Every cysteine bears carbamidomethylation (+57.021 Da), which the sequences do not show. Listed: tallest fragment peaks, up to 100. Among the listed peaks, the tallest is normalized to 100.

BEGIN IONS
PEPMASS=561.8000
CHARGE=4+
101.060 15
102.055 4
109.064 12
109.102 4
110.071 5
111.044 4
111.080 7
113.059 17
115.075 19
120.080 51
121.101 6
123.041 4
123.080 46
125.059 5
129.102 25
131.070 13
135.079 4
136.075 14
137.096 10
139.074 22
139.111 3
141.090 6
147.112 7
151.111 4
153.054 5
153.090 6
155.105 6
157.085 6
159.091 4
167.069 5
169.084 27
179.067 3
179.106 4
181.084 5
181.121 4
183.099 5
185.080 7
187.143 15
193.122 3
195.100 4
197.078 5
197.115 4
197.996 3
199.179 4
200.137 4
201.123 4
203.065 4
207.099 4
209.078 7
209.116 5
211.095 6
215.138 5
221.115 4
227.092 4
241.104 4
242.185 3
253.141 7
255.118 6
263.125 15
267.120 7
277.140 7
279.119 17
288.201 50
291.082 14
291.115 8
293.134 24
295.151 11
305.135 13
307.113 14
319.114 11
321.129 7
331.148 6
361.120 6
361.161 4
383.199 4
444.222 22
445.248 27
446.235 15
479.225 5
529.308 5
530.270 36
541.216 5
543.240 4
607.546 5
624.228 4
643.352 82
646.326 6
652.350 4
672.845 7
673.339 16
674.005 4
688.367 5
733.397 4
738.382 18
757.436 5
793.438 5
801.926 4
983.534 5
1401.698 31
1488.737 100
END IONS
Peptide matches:
1) REPFLLSGGDDGALKVWDLR - 90%
Elemental formula: C101H158N28O30 | Theoretical neutral mass: 2243.1699 Da | Intensity explained: 34% | Bonds covered: 9 of 19 | Organism: Mus musculus | Order not shown by the fragments: R1-P3, G9-D11, G12-K15, V16-D18, L19-R20
Peak identities:
y14 1488.74
b5 643.35
imm. F 120.08
y2 288.20
b4 530.27
y13 1401.70
y12(2+) 672.85
y5 688.37
b3-H2O(2+) 183.10
y9(2+) 529.31
b3 383.20
imm. W 159.09
imm. E 102.06

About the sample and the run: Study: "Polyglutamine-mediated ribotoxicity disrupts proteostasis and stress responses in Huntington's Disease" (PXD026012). The study's record names Homo sapiens and Mus musculus. Protein digestion was performed with trypsin. Where isotope peaks gave a fragment's charge, it was converted to its singly charged m/z.